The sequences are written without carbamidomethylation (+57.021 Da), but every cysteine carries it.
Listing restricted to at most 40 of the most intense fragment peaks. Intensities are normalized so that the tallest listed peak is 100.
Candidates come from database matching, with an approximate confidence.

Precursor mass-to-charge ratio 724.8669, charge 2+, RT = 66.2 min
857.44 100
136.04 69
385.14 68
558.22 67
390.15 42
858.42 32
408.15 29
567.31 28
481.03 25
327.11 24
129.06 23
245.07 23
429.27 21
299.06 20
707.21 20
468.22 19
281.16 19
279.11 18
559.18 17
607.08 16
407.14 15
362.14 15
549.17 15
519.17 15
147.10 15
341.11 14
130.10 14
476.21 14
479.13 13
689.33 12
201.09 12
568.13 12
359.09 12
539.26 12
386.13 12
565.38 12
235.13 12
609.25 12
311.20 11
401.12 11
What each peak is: 147.10: y1 | 519.17: y5 | 857.44: y9 | 429.27: y9++ | 245.07: b2 | 408.15: b3 | 479.13: b4 | 129.06: y1-H2O | 390.15: y4 or b3-H2O | 689.33: b6 or y7 | 136.04: imm. Y | 858.42: y9 iso1
First choice: EDYALPAGLEVSGK (confidence 0.99)
Mass error: -0.2 ppm
Bonds covered: 6 of 13
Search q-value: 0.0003
Protein: T-box transcription factor TBX21 (TBX21, Q9UL17)
Taxon: Homo sapiens
Neutral mass: 1447.719 Da

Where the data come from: Origin (species): Homo sapiens. Conditions of this sample: material: primary NK cells; treatment: feeder cell co-culture; time: 28 days. The peptides result from digestion with trypsin. Fragmentation by HCD; spectra measured on Orbitrap Fusion Lumos. MS2 resolution: low (0.5 m/z tolerance).